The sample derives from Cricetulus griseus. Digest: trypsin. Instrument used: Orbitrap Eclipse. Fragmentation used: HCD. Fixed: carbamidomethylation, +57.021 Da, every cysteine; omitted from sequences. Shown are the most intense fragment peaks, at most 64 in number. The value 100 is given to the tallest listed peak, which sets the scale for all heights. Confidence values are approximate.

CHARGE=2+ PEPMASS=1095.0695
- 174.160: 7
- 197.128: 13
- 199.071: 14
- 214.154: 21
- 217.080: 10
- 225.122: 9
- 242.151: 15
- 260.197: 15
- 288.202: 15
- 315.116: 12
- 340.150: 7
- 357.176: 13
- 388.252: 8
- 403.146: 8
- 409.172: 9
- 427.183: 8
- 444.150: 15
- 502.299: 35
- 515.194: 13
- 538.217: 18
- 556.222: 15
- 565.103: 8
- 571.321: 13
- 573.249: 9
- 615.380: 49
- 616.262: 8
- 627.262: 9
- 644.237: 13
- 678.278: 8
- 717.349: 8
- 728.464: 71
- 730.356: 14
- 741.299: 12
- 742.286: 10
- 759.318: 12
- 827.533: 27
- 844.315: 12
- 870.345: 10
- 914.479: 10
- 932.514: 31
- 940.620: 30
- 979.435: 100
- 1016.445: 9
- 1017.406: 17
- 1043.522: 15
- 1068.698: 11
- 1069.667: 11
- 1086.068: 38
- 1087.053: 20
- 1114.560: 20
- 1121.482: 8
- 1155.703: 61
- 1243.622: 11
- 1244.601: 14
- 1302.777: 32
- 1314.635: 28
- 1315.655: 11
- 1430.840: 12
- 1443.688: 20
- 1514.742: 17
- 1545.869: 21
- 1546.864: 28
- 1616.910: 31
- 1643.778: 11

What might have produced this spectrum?
QLDSEADQFSQLVILNQIK (firm)

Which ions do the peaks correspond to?
internal SE-H2O (199.071); a_2 (214.154); internal SE (217.080); b_2-NH3 (225.122); b_2 (242.151); y_2 (260.197); b_3-NH3 (340.150); b_3 (357.176); y_3 (388.252); internal DSEA (403.146); b_4-NH3 (427.183); y_4 (502.299); b_5-NH3 (556.222); b_5 (573.249); y_5 (615.380); b_6-NH3 (627.262); y_6 (728.464); b_7-H2O (741.299); b_7-NH3 (742.286); b_7 (759.318); y_7 (827.533); b_8-NH3 (870.345); y_8 (940.620); b_9-H2O (1016.445); b_9-NH3 (1017.406); y_9 (1068.698); precursor-H2O 2+ (1086.068); b_10 (1121.482); y_10 (1155.703); y_11 (1302.777); y_12 (1430.840); b_13-H2O (1443.688); y_13 (1545.869); y_13 M+1 (1546.864); y_14 (1616.910)
Probably mixed in: MTPGCEAEAEAEAICYFIK, 2+, precursor 1095.48. Ions: y_5 (730.356); y_7 (914.479); y_8 (1043.522); y_9 (1114.560); y_11 (1314.635)